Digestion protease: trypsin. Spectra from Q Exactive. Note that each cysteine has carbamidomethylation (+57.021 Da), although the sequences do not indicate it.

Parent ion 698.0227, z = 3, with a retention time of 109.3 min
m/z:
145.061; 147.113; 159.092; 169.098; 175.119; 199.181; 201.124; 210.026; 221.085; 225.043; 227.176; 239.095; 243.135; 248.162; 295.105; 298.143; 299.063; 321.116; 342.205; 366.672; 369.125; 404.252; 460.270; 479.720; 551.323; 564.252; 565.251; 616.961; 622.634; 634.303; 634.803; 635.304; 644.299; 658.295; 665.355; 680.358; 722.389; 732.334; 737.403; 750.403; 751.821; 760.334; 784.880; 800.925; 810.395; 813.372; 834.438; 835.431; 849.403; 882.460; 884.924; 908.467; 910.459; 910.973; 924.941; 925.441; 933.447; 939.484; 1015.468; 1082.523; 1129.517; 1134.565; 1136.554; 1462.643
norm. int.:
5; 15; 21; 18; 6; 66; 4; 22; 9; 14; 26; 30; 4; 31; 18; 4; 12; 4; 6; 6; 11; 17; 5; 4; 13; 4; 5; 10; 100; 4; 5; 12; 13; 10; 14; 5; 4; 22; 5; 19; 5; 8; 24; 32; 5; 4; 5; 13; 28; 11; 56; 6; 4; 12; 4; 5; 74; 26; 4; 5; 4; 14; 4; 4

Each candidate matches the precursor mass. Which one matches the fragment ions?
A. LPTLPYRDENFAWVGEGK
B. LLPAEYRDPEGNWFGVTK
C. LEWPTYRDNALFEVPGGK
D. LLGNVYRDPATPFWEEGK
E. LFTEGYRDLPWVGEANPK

Option B: LLPAEYRDPEGNWFGVTK. Matching b and y ions: 2 for A, 12 for B, 2 for C, 3 for D and 2 for E.

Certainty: near certain
Identified fragments: y1 147.113 | y2 248.162 | y4 404.252 | y5 551.323 | y6 737.403 | y8 908.467 | y10 1134.565 | y13 2+ 784.880 | y14 2+ 849.403 | y15 2+ 884.924 | y16 2+ 933.447 | y16 3+ 622.634 | b2 227.176 | y16-NH3 2+ 924.941 | a2 199.181 | internal PA 169.098 | internal VT 201.124 | internal PAE 298.143 | internal PAEYRD 732.334 | immonium W 159.092 | y16-NH3 2+ M+1 925.441